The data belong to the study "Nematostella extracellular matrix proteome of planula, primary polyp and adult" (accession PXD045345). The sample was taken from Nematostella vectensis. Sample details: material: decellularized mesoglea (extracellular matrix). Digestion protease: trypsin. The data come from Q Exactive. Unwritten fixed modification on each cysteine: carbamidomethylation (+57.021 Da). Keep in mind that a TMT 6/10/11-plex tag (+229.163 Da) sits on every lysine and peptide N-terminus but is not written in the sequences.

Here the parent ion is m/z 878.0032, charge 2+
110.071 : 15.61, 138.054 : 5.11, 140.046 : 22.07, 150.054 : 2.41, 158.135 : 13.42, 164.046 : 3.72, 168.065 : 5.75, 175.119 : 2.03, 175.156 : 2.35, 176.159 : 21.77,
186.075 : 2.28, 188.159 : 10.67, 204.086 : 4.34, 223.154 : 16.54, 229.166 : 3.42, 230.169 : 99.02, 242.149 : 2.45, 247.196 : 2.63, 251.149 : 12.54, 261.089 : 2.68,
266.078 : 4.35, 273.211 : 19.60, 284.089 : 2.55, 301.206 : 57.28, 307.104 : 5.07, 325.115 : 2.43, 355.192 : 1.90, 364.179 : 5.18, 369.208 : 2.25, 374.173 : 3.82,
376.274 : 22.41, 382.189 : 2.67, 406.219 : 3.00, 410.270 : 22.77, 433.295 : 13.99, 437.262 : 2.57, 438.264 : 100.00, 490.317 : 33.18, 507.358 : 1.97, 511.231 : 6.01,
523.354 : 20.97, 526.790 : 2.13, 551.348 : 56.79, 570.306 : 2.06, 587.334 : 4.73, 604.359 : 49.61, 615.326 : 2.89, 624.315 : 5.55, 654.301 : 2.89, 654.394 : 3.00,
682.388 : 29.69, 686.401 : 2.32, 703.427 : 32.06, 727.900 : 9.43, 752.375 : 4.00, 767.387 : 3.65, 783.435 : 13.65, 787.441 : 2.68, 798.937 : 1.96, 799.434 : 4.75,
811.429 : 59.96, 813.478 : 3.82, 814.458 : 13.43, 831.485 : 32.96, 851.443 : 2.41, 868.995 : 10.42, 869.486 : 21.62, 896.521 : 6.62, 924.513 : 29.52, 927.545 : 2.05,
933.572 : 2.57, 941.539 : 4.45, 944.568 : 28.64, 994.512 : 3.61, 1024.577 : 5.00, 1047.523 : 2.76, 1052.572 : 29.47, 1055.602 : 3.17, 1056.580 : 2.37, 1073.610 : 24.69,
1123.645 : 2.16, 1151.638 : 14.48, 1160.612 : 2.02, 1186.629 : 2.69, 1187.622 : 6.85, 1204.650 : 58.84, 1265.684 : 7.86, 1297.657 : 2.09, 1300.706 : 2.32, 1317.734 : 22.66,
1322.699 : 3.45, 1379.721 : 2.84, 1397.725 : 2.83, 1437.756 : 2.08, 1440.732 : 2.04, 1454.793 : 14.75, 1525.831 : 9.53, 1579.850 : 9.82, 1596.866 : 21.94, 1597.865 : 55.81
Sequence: AHIMEIQVNGGK - 99%
PTMs: only the fixed ones
Monoisotopic mass: 1753.9915 Da
Explained intensity: 79%
Bond coverage: 11 of 11
Protein: 60S ribosomal protein L3 (NEMVEDRAFT_v1g237519, A7SU78)
Protein's organism: Nematostella vectensis
Observed mass: 1753.992 Da
Labelled peaks:
* 110.071 = imm(H)
* 223.154 = int HI-CO
* 230.169 = intact tag
* 242.149 = int IQ
* 251.149 = int HI
* 261.089 = int ME
* 273.211 = a1
* 301.206 = b1
* 374.173 = int IME
* 376.274 = y1
* 382.189 = int HIM
* 410.270 = a2
* 433.295 = y2
* 438.264 = b2
* 490.317 = y3
* 511.231 = int HIME
* 523.354 = a3
* 526.790 = b7²⁺
* 551.348 = b3
* 587.334 = y4-NH3
* 604.359 = y4
* 654.394 = a4
* 682.388 = b4
* 686.401 = y5-NH3
* 703.427 = y5
* 727.900 = y11²⁺
* 783.435 = a5
* 811.429 = b5
* 814.458 = y6-NH3
* 831.485 = y6
* 868.995 = prec-H2O²⁺
* 869.486 = prec-NH3²⁺
* 896.521 = a6
* 924.513 = b6
* 927.545 = y7-NH3
* 944.568 = y7
* 1024.577 = a7
* 1052.572 = b7
* 1055.602 = y8-H2O
* 1056.580 = y8-NH3
* 1073.610 = y8
* 1123.645 = a8
* 1151.638 = b8
* 1186.629 = y9-H2O
* 1187.622 = y9-NH3
* 1204.650 = y9
* 1265.684 = b9
* 1300.706 = y10-NH3
* 1317.734 = y10
* 1322.699 = b10
* 1379.721 = b11
* 1437.756 = y11-NH3
* 1454.793 = y11